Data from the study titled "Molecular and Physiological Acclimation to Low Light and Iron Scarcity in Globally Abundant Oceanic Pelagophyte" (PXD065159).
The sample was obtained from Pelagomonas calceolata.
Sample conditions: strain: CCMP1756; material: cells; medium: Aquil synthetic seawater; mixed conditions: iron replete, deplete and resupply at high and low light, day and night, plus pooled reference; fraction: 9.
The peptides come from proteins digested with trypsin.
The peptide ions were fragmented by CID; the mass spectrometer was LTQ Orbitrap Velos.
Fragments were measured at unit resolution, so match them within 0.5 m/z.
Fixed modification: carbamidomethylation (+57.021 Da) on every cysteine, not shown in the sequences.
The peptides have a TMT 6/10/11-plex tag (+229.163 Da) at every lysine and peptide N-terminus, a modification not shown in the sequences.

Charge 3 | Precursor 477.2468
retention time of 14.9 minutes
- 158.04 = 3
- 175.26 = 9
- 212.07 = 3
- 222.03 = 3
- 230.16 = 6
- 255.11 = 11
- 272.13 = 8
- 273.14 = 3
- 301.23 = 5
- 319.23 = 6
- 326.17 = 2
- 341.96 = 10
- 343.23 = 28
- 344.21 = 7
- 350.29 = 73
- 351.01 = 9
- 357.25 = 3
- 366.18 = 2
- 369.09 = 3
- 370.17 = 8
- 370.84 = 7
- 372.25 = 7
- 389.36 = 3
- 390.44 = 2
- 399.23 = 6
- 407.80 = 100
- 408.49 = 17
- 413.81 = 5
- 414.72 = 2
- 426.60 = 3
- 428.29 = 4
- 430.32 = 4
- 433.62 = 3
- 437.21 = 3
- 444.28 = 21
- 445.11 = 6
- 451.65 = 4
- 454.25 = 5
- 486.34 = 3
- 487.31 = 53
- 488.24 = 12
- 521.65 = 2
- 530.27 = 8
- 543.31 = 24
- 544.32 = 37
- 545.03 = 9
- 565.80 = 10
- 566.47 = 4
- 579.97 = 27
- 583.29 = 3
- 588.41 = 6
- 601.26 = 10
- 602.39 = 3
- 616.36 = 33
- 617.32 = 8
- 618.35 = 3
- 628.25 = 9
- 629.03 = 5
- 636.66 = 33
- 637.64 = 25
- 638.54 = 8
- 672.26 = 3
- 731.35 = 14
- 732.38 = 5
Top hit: AADEDRAEAPR (99%)
Modifications: only the fixed ones; Elemental formula: C55[13C]4H97N18[15N]O22; Bonds covered: 9 of 10; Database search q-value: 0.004; Taxon: Pelagomonas calceolata
Marked peaks:
- y1, 175.26
- y3, 343.23
- y5, 543.31
- y6++, 350.29
- y7++, 407.80
- b1, 301.23
- b2, 372.25
- b3, 487.31
- b4, 616.36
- b5, 731.35
- b6++, 444.28
- b8++, 544.32
- b9++, 579.97
- b10++, 628.25
- y2-NH3, 255.11
- y3-NH3, 326.17
- y4-H2O, 454.25
- y2 or y5++, 272.13
- b3 M+1, 488.24
- b4 M+1, 617.32
- b5 M+1, 732.38